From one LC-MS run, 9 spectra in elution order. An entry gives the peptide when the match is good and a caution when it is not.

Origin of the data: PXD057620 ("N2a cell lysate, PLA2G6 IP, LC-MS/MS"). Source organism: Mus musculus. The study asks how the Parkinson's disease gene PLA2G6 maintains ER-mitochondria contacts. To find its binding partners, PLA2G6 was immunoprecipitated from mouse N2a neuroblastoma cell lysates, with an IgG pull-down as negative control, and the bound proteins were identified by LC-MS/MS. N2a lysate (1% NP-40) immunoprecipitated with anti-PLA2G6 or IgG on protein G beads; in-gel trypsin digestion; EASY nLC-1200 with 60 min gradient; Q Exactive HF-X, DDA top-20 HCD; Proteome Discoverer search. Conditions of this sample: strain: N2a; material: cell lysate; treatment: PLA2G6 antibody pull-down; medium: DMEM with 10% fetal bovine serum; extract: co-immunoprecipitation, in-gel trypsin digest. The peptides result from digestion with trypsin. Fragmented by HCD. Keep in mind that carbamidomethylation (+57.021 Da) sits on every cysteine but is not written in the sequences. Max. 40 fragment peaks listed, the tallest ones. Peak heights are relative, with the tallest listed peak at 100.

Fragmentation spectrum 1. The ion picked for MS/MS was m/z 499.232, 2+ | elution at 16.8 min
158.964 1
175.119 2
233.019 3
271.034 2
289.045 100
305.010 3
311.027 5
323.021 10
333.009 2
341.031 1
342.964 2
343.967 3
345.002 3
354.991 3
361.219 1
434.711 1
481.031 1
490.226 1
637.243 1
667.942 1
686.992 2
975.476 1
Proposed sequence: no reliable match

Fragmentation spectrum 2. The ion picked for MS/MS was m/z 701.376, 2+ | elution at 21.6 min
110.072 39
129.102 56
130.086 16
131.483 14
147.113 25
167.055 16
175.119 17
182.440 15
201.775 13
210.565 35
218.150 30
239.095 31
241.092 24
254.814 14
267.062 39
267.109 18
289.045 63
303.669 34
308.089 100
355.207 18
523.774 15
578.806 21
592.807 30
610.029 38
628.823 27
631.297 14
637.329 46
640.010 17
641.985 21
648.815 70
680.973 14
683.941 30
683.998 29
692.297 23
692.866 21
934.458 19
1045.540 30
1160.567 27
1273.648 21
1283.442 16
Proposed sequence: KLDAQVQELHAK plus a sodium ion in place of a proton (+21.982 Da), site not determined (prob. 90%)
Taxon: Mus musculus
Annotated peaks:
m/z 129.102: y1-H2O
m/z 637.329: y11++
m/z 110.072: Imm-H
m/z 1045.540: y9
m/z 592.807: b10++
m/z 218.150: y2
m/z 628.823: y11-NH3++
m/z 1160.567: y10
m/z 147.113: y1
m/z 1273.648: y11
m/z 692.866: p-NH3++
m/z 934.458: b8
m/z 355.207: y3
m/z 130.086: y1-NH3

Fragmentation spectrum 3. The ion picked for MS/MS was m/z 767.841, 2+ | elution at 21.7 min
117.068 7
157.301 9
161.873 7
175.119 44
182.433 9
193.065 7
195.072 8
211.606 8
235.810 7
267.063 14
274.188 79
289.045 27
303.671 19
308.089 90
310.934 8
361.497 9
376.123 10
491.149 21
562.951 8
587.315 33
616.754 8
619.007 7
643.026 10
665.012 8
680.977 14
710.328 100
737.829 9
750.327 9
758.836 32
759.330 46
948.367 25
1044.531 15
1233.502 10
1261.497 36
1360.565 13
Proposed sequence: DTHDQLSEPSEVR and a sodium ion in place of a proton (+21.982 Da), position not fixed by the fragments (prob. 40%) / something else (prob. 60%)
Annotated peaks:
m/z 274.188: y2
m/z 759.330: p-NH3++
m/z 175.119: y1
m/z 1261.497: b11
m/z 587.315: y5
m/z 758.836: p-H2O++
m/z 948.367: b8
m/z 491.149: b4
m/z 1044.531: y9
m/z 1360.565: b12
m/z 376.123: b3
m/z 1233.502: a11

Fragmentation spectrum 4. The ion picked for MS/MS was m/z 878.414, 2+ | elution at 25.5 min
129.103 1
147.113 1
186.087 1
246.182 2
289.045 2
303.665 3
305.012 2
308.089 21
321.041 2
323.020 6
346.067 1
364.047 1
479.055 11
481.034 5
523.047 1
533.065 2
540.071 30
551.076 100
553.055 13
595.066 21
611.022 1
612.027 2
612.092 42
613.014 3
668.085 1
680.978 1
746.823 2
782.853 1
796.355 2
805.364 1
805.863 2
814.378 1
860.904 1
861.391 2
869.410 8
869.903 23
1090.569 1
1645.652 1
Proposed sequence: QGLETDNKELACEVK plus a sodium ion in place of a proton (+21.982 Da), site not determined (prob. 40%) / something else (prob. 60%)
Annotated peaks:
m/z 869.903: p-NH3++
m/z 869.410: p-H2O++
m/z 805.863: y14-NH3++
m/z 796.355: b14-H2O++
m/z 246.182: y2
m/z 746.823: b13-H2O++
m/z 805.364: b14++
m/z 129.103: y1-H2O
m/z 1090.569: y9
m/z 147.113: y1
m/z 186.087: b2
m/z 814.378: y14++

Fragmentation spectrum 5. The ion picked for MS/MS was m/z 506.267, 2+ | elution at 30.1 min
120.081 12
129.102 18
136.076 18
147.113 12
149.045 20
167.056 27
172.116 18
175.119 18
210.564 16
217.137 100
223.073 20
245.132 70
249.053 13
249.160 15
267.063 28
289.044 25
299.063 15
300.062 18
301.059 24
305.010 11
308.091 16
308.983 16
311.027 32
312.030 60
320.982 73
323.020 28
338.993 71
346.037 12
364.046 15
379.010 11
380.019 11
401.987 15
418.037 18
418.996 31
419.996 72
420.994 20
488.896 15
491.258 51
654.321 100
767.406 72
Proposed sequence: MIIEEAKR with a sodium ion in place of a proton (+21.982 Da) (unlocalised) (prob. 35%) / something else (prob. 65%)
Annotated peaks:
m/z 217.137: a2
m/z 654.321: y5
m/z 767.406: y6
m/z 245.132: b2
m/z 175.119: y1

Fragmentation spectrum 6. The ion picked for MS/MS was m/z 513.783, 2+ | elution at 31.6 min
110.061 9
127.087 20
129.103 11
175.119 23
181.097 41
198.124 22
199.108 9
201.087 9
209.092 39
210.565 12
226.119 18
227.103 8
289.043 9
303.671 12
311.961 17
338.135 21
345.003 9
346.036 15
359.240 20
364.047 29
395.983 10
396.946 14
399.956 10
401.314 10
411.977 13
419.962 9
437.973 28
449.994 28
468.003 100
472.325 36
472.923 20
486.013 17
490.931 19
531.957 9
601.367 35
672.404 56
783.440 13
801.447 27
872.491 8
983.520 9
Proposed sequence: (+26)-QAEAELALR (prob. 80%) / something else (prob. 20%)
Annotated peaks:
m/z 672.404: y6
m/z 209.092: b2-NH3
m/z 472.325: y4
m/z 601.367: y5
m/z 801.447: y7
m/z 175.119: y1
m/z 198.124: a2
m/z 338.135: b3-NH3
m/z 359.240: y3
m/z 127.087: a1
m/z 226.119: b2
m/z 783.440: y7-H2O
m/z 201.087: int. AE
m/z 872.491: y8

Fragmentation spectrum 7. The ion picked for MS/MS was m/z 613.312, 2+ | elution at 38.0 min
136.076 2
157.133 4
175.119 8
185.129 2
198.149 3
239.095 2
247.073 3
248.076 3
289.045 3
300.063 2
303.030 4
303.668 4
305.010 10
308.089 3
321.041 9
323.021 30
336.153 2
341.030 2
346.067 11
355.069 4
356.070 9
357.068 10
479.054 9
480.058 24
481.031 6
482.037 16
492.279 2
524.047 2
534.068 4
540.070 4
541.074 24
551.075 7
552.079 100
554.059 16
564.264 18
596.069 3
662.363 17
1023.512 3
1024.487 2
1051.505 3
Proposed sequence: ALELDPNLYR + a sodium ion in place of a proton (+21.982 Da) (site open) (prob. 30%) / something else (prob. 70%)
Annotated peaks:
m/z 564.264: b5
m/z 662.363: y5
m/z 175.119: y1
m/z 157.133: a2
m/z 1023.512: a9
m/z 1051.505: b9
m/z 136.076: Imm-Y
m/z 336.153: b3
m/z 185.129: b2

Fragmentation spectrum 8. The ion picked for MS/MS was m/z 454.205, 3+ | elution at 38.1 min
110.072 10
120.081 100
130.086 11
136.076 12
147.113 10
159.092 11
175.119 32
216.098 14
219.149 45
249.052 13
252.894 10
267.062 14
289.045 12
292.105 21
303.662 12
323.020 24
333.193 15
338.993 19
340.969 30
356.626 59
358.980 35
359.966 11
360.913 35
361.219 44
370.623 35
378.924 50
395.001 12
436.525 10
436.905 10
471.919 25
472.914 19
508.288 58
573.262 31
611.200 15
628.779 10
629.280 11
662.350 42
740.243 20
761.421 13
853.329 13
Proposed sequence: SQVEEELFSVR with a calcium ion in place of two protons (+37.947 Da) (unlocalised) (prob. 90%)
Taxon: Mus musculus
Annotated peaks:
m/z 120.081: Imm-F
m/z 508.288: y4
m/z 361.219: y3
m/z 175.119: y1
m/z 573.262: y9++
m/z 740.243: b6
m/z 611.200: b5
m/z 216.098: b2
m/z 853.329: b7
m/z 629.280: y10-NH3++ isotope
m/z 628.779: y10-NH3++

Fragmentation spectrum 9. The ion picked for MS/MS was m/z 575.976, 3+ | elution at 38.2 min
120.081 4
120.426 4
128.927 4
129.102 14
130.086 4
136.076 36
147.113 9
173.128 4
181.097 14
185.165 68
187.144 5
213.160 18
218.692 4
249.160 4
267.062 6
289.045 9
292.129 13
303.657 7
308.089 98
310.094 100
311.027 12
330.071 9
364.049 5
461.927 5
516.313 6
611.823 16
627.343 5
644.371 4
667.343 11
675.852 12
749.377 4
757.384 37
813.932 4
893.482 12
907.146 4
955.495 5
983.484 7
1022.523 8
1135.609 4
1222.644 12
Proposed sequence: VIYQSLEGAVQAGQLK and a sodium ion in place of a proton (+21.982 Da), position not fixed by the fragments (prob. 90%)
Taxon: Mus musculus
Annotated peaks:
m/z 185.165: a2
m/z 757.384: y14++
m/z 136.076: Imm-Y
m/z 213.160: b2
m/z 611.823: y12++
m/z 129.102: y1-H2O
m/z 292.129: int. YQ
m/z 675.852: y13++
m/z 1222.644: y12
m/z 667.343: y13-NH3++
m/z 147.113: y1
m/z 1022.523: y10
m/z 983.484: b9
m/z 516.313: y5
m/z 627.343: y6-NH3
m/z 130.086: y1-NH3
m/z 813.932: y15++
m/z 1135.609: y11
m/z 644.371: y6